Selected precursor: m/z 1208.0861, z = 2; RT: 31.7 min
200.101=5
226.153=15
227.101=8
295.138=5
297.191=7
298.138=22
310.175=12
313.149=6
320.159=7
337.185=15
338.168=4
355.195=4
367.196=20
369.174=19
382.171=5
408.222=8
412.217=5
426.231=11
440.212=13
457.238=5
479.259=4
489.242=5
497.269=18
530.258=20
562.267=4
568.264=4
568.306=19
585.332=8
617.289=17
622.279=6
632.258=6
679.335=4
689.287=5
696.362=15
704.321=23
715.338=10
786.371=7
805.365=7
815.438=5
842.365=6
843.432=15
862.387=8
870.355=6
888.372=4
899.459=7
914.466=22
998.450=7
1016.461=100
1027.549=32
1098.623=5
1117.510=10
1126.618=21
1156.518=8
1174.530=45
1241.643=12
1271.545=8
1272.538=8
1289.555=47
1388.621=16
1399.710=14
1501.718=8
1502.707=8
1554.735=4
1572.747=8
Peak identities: 200.101 -> int AQ, 226.153 -> b2, 227.101 -> int PE, 298.138 -> int PEA, 310.175 -> y2, 313.149 -> int GTPG, 337.185 -> b3-H2O, 338.168 -> b3-NH3, 355.195 -> b3, 367.196 -> y3, 369.174 -> int PEAA, 408.222 -> b4-H2O, 426.231 -> b4, 440.212 -> int PEAAA, 479.259 -> b5-H2O, 497.269 -> b5, 530.258 -> y4, 568.306 -> b6, 617.289 -> y5, 679.335 -> b7-NH3, 696.362 -> b7, 704.321 -> y6, 805.365 -> y7, 815.438 -> a8, 843.432 -> b8, 862.387 -> y8, 914.466 -> b9, 998.450 -> y10-H2O, 1016.461 -> y10, 1027.549 -> b10, 1098.623 -> a11, 1117.510 -> y11, 1126.618 -> b11, 1156.518 -> y12-H2O, 1174.530 -> y12, 1241.643 -> b12, 1271.545 -> y13-H2O, 1272.538 -> y13-NH3, 1289.555 -> y13, 1388.621 -> y14, 1399.710 -> b14, 1501.718 -> y15, 1554.735 -> y16-H2O, 1572.747 -> y16
Call: KPEAAAQFALVN(deam)GTPGGTSSYGYK [99%]
PTMs: deamidation on N12
Chemical formula: C108H163N27O36
Theoretical neutral mass: 2414.1754 Da
Intensity explained: 85%
Bond coverage: 20 of 23
Species: Flavobacterium johnsoniae
Measured neutral mass: 2414.158 Da
Order not fixed by the main ion series: K1-P2, P15-G16, Y23-K24

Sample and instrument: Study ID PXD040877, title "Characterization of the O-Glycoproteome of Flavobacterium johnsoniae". Species: Flavobacterium johnsoniae UW101. Digestion of the proteins employed trypsin. Acquisition instrument: Orbitrap Fusion Lumos.